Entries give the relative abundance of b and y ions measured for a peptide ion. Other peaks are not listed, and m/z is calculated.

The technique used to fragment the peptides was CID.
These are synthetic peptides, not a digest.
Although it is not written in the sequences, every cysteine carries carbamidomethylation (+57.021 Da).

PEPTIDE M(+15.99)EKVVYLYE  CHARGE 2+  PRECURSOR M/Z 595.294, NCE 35
• 277.09 (80) "b_2"
• 311.12 (629) "y_2"
• 405.18 (20) "b_3"
• 424.21 (90) "y_3"
• 440.24 (170) "b_7^2"
• 504.25 (50) "b_4"
• 521.77 (919) "b_8^2"
• 587.27 (240) "y_4"
• 603.32 (170) "b_5"
• 686.34 (30) "y_5"
• 766.38 (220) "b_6"
• 879.46 (999) "b_7"
• 913.50 (30) "y_7"
• 1042.55 (240) "y_8"

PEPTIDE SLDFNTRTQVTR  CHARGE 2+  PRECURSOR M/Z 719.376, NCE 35
• 276.17 (40) "y_2"
• 316.15 (40) "b_3"
• 375.24 (30) "y_3"
• 431.25 (30) "y_7^2"
• 463.22 (10) "b_4"
• 488.27 (30) "y_8^2"
• 503.29 (40) "y_4"
• 532.26 (20) "b_9^2"
• 561.80 (999) "y_9^2"
• 577.26 (10) "b_5"
• 604.34 (150) "y_5"
• 619.32 (80) "y_10^2"
• 632.32 (30) "b_11^2"
• 675.86 (100) "y_11^2"
• 678.31 (30) "b_6"
• 834.41 (30) "b_7"
• 861.49 (20) "y_7"
• 935.46 (20) "b_8"
• 975.53 (10) "y_8"
• 1063.52 (30) "b_9"
• 1162.59 (50) "b_10"
• 1263.63 (60) "b_11"

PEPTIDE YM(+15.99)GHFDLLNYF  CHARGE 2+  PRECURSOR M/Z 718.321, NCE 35
• 311.11 (20) "b_2"
• 326.63 (10) "b_5^2"
• 329.15 (200) "y_2"
• 384.14 (10) "b_6^2"
• 443.19 (100) "y_3"
• 497.23 (60) "b_8^2"
• 505.19 (30) "b_4"
• 534.76 (10) "y_8^2"
• 554.25 (300) "b_9^2"
• 556.28 (110) "y_4"
• 563.27 (30) "y_9^2"
• 635.78 (939) "b_10^2"
• 636.79 (999) "y_10^2"
• 652.25 (40) "b_5"
• 669.36 (190) "y_5"
• 767.28 (60) "b_6"
• 784.39 (30) "y_6"
• 880.37 (110) "b_7"
• 931.46 (40) "y_7"
• 993.45 (280) "b_8"
• 1107.49 (310) "b_9"
• 1125.54 (60) "y_9"
• 1270.56 (50) "b_10"
• 1272.57 (30) "y_10"

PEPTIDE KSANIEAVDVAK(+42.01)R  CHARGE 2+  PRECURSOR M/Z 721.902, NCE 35
• 287.17 (20) "b_3"
• 345.22 (40) "y_2"
• 401.21 (20) "b_4"
• 416.26 (100) "y_3"
• 464.74 (10) "b_9^2"
• 514.30 (110) "b_5"
• 515.33 (609) "y_4"
• 614.34 (10) "y_11^2"
• 630.36 (340) "y_5"
• 643.34 (100) "b_6"
• 657.85 (60) "y_12^2"
• 714.38 (70) "b_7"
• 729.43 (200) "y_6"
• 800.46 (559) "y_7"
• 813.45 (110) "b_8"
• 928.47 (440) "b_9"
• 929.51 (999) "y_8"
• 1027.54 (70) "b_10"
• 1042.59 (240) "y_9"
• 1098.58 (40) "b_11"
• 1156.63 (140) "y_10"
• 1227.67 (190) "y_11"
• 1268.68 (60) "b_12"
• 1314.70 (350) "y_12"

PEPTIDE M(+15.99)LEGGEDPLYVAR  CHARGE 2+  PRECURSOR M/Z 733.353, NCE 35
• 246.16 (200) "y_2"
• 261.13 (220) "b_2"
• 345.22 (330) "y_3"
• 359.72 (20) "y_6^2"
• 390.17 (330) "b_3"
• 447.19 (50) "b_4"
• 504.21 (50) "b_5"
• 508.29 (230) "y_4"
• 603.29 (60) "y_11^2"
• 621.37 (50) "y_5"
• 633.25 (180) "b_6"
• 659.84 (30) "y_12^2"
• 718.42 (759) "y_6"
• 748.28 (260) "b_7"
• 833.45 (500) "y_7"
• 845.33 (10) "b_8"
• 958.42 (130) "b_9"
• 962.49 (170) "y_8"
• 1019.52 (280) "y_9"
• 1076.54 (999) "y_10"
• 1121.48 (280) "b_10"
• 1205.58 (490) "y_11"
• 1220.55 (290) "b_11"
• 1291.59 (70) "b_12"
• 1318.66 (20) "y_12"

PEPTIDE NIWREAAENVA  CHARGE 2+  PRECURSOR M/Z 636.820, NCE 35
• 303.17 (10) "y_3"
• 414.21 (30) "b_3"
• 432.21 (20) "y_4"
• 485.74 (20) "b_8^2"
• 503.25 (30) "y_5"
• 523.26 (10) "y_9^2"
• 542.76 (300) "b_9^2"
• 570.31 (80) "b_4"
• 574.28 (20) "y_6"
• 579.80 (20) "y_10^2"
• 592.30 (999) "b_10^2"
• 699.36 (10) "b_5"
• 770.39 (60) "b_6"
• 841.43 (50) "b_7"
• 970.47 (70) "b_8"
• 1045.51 (40) "y_9"
• 1084.52 (40) "b_9"

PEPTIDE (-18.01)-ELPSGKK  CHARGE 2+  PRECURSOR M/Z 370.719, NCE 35
• 147.11 (80) "y_1"
• 225.12 (80) "b_2"
• 258.66 (999) "y_5^2"
• 275.21 (10) "y_2"
• 297.67 (20) "b_6^2"
• 315.20 (30) "y_6^2"
• 322.18 (40) "b_3"
• 332.23 (100) "y_3"
• 409.21 (10) "b_4"
• 419.26 (180) "y_4"
• 466.23 (10) "b_5"
• 516.31 (450) "y_5"
• 594.32 (10) "b_6"
• 629.40 (30) "y_6"

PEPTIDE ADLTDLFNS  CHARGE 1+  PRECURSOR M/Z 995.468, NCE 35
• 367.16 (10) "y_3"
• 480.25 (100) "y_4"
• 516.23 (30) "b_5"
• 595.27 (40) "y_5"
• 629.31 (360) "b_6"
• 696.32 (30) "y_6"
• 776.38 (999) "b_7"
• 809.40 (40) "y_7"
• 890.43 (529) "b_8"
• 924.43 (30) "y_8"